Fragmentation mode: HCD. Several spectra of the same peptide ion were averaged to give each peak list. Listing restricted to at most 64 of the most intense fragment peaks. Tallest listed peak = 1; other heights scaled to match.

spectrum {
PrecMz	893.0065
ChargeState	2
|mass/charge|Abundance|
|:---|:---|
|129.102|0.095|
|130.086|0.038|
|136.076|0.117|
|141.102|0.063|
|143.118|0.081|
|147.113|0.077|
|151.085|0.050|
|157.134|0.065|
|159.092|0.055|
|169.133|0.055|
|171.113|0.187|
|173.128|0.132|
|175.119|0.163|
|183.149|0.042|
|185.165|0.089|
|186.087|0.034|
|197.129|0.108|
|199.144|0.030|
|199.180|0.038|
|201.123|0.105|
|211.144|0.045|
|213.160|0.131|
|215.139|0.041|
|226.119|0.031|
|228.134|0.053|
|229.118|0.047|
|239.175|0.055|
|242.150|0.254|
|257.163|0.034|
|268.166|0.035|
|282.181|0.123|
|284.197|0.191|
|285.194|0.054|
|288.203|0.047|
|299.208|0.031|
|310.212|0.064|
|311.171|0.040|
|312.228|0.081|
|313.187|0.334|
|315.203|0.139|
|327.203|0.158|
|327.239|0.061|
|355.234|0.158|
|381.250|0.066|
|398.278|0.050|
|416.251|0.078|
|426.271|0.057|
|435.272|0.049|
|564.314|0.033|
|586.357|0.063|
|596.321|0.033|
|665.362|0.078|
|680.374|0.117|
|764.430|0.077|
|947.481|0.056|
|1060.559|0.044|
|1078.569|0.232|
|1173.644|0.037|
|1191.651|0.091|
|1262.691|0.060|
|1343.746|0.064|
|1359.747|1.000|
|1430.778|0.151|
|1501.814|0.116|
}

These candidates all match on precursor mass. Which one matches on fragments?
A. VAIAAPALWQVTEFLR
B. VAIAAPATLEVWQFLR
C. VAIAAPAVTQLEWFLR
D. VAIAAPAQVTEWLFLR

Candidate A: VAIAAPALWQVTEFLR. Matched b and y ions by option: 17 for A, 14 for B, 14 for C and 14 for D.

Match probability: 0.99
Peak labels: 143.118 a2, 159.092 imm(W), 171.113 b2, 173.128 internal-VT-CO, 175.119 y1, 201.123 internal-VT, 228.134 internal-QV, 282.181 internal-PAL, 284.197 b3, 288.203 y2, 311.171 internal-AAPA, 327.203 internal-AIAA, 327.239 a4, 355.234 b4, 398.278 a5, 426.271 b5, 435.272 y3, 564.314 y4, 596.321 internal-PALWQ, 665.362 y5, 680.374 y11^2, 764.430 y6, 1060.559 y8-H2O, 1078.569 y8, 1173.644 y9-H2O, 1191.651 y9, 1262.691 y10, 1359.747 y11, 1430.778 y12, 1501.814 y13